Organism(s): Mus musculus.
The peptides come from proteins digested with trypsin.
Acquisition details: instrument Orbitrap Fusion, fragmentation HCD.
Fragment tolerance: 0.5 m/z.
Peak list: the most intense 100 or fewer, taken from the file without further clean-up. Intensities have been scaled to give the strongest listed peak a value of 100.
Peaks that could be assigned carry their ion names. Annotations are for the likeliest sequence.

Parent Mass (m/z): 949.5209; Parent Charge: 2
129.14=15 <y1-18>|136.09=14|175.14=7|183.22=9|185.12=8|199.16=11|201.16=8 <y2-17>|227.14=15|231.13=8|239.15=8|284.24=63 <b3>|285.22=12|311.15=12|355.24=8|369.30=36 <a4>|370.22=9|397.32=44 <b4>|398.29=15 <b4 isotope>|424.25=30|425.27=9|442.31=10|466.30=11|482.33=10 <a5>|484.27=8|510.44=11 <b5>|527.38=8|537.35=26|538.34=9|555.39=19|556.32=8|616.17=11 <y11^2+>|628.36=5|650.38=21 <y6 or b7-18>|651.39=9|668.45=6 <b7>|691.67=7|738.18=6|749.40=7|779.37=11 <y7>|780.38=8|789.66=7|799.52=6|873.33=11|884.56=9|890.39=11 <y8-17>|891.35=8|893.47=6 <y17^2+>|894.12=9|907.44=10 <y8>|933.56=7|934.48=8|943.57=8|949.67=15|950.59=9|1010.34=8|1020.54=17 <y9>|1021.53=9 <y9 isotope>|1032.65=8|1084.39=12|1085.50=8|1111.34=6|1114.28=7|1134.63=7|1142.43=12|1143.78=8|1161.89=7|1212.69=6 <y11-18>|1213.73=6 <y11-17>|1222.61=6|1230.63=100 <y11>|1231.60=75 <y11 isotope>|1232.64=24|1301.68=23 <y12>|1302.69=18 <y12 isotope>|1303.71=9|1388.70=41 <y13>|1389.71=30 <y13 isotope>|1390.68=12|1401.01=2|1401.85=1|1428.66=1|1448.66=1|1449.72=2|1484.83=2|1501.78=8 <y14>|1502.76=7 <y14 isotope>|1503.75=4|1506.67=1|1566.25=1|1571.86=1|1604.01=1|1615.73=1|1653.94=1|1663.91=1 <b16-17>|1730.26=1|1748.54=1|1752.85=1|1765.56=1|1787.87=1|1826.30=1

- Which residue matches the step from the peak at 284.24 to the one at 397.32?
  The gap amounts to 113.08; the matching residue is leucine or isoleucine (L/I) at residue mass 113.08.

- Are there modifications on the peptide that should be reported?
  None to report.

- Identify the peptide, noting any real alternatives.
  LGLIISAPILQEGMDEAK
Probability: 99%

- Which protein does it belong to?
  Rho GTPase-activating protein 7 (Dlc1, Q9R0Z9), residues 255 to 272.